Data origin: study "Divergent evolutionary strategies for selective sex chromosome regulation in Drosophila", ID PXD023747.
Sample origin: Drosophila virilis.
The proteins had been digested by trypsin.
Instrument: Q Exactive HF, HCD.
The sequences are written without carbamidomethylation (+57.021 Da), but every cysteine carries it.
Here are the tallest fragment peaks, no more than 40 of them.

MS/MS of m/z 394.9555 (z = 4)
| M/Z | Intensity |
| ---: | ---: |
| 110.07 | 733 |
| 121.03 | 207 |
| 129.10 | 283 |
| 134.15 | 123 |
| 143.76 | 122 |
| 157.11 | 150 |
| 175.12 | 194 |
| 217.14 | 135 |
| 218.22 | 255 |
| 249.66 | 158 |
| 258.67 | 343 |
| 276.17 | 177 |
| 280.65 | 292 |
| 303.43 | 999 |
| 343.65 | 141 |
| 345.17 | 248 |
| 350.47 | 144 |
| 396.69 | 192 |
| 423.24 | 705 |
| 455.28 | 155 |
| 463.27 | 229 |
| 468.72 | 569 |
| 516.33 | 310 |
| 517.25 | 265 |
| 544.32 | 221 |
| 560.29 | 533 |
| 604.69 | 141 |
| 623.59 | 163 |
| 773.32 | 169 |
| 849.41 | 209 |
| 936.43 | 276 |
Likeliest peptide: RKSTAPSGTMHFTR, confident, 99%
Calculated monoisotopic mass: 1575.7940 Da
Precursor mass error: -0.7 ppm
Share of listed intensity explained: 59%
Bond coverage: 8 of 13
Observed mass: 1575.793 Da
Order not shown by the fragments: R1-A5, T9-M10
What each peak is:
mz,ion
110.07,imm. H
423.24,y3
468.72,y8++
560.29,y4
516.33,a5
280.65,y4++
936.43,y8
517.25,y9++
345.17,y9+++
544.32,b5
849.41,y7
175.12,y1
396.69,y6++
276.17,y2
455.28,b4-H2O
157.11,y1-H2O